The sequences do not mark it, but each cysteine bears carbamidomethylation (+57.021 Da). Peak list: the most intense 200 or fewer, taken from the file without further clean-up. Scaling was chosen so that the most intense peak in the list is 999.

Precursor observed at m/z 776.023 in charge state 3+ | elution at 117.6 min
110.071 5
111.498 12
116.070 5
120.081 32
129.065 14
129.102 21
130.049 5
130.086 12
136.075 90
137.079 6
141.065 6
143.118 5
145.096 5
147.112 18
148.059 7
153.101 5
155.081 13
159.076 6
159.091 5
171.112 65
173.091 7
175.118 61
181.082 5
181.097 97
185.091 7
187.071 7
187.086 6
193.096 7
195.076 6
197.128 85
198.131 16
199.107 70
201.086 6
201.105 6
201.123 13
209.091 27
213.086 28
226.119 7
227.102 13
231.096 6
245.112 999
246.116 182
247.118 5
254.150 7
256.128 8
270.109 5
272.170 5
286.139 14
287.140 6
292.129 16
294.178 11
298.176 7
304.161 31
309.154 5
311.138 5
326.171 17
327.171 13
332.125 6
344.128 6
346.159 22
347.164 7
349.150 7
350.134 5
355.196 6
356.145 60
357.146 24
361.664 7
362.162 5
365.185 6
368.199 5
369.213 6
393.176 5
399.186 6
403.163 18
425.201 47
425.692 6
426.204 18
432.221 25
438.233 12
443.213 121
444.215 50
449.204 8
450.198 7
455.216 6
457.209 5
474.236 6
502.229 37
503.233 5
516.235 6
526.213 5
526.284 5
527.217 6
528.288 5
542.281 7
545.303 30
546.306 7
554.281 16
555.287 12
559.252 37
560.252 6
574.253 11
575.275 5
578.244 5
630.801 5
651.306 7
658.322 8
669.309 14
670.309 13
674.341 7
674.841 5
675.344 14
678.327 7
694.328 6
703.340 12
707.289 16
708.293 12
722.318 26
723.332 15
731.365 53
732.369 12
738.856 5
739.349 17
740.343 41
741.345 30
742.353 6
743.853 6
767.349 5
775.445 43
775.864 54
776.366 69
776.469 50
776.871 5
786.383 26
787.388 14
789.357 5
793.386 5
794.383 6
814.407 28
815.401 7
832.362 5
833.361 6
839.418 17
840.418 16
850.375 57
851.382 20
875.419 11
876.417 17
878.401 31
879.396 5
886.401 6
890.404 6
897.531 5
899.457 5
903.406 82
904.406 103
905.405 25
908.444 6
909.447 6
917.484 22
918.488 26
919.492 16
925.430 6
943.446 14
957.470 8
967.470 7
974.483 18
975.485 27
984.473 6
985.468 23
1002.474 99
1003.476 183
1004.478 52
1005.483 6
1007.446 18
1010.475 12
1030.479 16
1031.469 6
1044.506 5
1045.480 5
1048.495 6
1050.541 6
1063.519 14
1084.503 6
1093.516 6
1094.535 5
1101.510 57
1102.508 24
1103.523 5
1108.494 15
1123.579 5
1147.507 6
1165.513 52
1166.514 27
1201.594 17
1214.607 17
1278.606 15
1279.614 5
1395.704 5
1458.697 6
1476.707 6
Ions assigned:
- 175.118: y1
- 304.161: y2
- 432.221: y3
- 545.303: y4
- 674.341: y5
- 731.365: y6
- 878.401: y7
- 1007.446: y8
- 1108.494: y9
- 1165.513: y10
- 1278.606: y11
- 1476.707: y13
- 738.856: y13++
- 332.125: b3
- 403.163: b4
- 502.229: b5
- 559.252: b6
- 722.318: b7
- 850.375: b8
- 814.407: y7-CH4SO
- 943.446: y8-CH4SO
- 1101.510: y10-CH4SO
- 1147.507: y10-H2O
- 574.253: y10-H2O++
- 630.801: y11-H2O++
- 1458.697: y13-H2O
- 875.419: y15-H2O++
- 904.406: y16-NH3++
- 181.097: b2-CH4SO
- 438.233: b5-CH4SO
- 658.322: b7-CH4SO
- 832.362: b8-H2O
- 984.473: b10-CH4SO
- 474.236: a5
- 256.128: int. PSA
- 349.150: int. GYQ
- 355.196: int. PSAV
- 369.213: int. PTLG
- 136.075: imm(Y)
- 137.079: imm(Y) isotope
- 503.233: b5 isotope
- 546.306: y4 isotope
- 560.252: b6 isotope
- 732.369: y6 isotope
- 851.382: b8 isotope
- 879.396: y7 isotope
- 1102.508: y10-CH4SO isotope
- 1166.514: y10 isotope
- 1279.614: y11 isotope
Best hit: M[Oxidation]PSAVGYQPTLGTEM[Oxidation]GELQER
Posterior probability: 90%
Modifications: oxidation on M1 and oxidation on M15
Chemical formula: C97H156N26O36S2
Monoisotopic mass: 2325.0617 Da
Share of listed intensity explained: 24%
Measured neutral mass: 2325.047 Da
Residues the ladder does not order: M1-S3, P9-T10

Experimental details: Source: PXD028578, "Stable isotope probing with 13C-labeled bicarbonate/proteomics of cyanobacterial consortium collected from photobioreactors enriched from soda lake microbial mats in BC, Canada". Digested with trypsin. Data were collected with HCD fragmentation on Q Exactive.